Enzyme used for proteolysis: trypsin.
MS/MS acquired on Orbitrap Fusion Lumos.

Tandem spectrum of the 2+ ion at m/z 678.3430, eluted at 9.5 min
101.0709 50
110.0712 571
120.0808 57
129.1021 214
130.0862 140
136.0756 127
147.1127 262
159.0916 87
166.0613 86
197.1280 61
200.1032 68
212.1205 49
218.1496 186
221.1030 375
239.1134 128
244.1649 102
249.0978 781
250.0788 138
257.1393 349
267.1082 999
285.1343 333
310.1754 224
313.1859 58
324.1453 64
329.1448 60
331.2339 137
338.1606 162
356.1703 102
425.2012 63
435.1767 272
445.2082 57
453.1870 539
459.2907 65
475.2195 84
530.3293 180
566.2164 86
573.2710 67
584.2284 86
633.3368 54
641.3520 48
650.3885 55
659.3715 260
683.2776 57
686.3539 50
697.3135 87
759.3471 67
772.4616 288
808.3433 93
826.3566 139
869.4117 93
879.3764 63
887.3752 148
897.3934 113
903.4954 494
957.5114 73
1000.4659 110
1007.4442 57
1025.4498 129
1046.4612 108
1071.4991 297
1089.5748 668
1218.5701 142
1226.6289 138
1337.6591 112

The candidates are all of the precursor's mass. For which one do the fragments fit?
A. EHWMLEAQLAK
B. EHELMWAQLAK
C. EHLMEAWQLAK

A fits best. Looking at matched b and y ions, we get 17 for A, 11 for B and 9 for C.

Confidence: 0.99
Explained peaks: y1 = 147.1127, y2 = 218.1496, y3 = 331.2339, y4 = 459.2907, y5 = 530.3293, y6 = 659.3715, y7 = 772.4616, y8 = 903.4954, y9 = 1089.5748, y10 = 1226.6289, b2 = 267.1082, b3 = 453.1870, b4 = 584.2284, b5 = 697.3135, b6 = 826.3566, b7 = 897.3934, b8 = 1025.4498, y1-H2O = 129.1021, y1-NH3 = 130.0862, b2-H2O = 249.0978, b3-H2O = 435.1767, b4-H2O = 566.2164, b6-H2O = 808.3433, b7-H2O = 879.3764, b8-H2O = 1007.4442, a2 = 239.1134, internal AQ = 200.1032, internal AQL = 313.1859, internal HW = 324.1453, internal EAQ = 329.1448, internal MLEA = 445.2082, immonium Q = 101.0709, immonium H = 110.0712, immonium W = 159.0916